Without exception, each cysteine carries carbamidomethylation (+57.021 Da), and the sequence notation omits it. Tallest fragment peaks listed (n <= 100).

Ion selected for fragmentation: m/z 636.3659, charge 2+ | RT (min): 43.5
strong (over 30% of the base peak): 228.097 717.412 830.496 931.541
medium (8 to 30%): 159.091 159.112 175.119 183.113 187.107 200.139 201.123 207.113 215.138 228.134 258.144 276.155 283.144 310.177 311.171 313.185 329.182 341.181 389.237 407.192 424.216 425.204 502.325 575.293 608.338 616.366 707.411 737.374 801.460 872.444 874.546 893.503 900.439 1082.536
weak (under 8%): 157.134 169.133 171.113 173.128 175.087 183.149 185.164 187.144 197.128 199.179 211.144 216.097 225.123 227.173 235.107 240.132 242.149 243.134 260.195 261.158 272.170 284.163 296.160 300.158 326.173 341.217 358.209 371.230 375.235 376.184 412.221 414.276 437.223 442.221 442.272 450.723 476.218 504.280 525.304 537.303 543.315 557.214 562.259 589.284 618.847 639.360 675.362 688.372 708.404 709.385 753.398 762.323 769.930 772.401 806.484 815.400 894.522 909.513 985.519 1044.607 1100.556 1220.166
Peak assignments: y2 at 276.16; y3 at 389.24; y4 at 502.33; y5 at 616.37; y6 at 717.41; y7 at 830.50; y8 at 931.54; b2 at 228.10; b3 at 341.18; b4 at 442.22; y2-H2O at 258.14; y3-H2O at 371.23; b4-H2O at 424.22; b4-NH3 at 425.20; b5-H2O at 537.30; a3 at 313.19; int. LT-CO at 187.14; int. LT-H2O at 197.13; int. IL-CO at 199.18; int. NL-CO at 200.14; int. LT at 215.14; int. TN at 216.10; int. LE-H2O at 225.12; int. IL at 227.17; int. NL at 228.13; int. LE at 243.13; int. NLT-H2O at 311.17; int. NLT at 329.18; int. NIL at 341.22
Candidates: {"[Acetyl]-ANLTITNILEK": 0.99}
Modifications: acetylation on the N-terminus
Chemical formula: C56H98N14O19
Matched intensity: 52%
Backbone bonds with an ion: 8 of 10
Order not shown by the fragments: A1-N2, E10-K11

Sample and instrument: The biological material was derived from Nicotiana benthamiana. Proteins were cut into peptides with trypsin. Acquisition details: instrument Q Exactive, fragmentation HCD.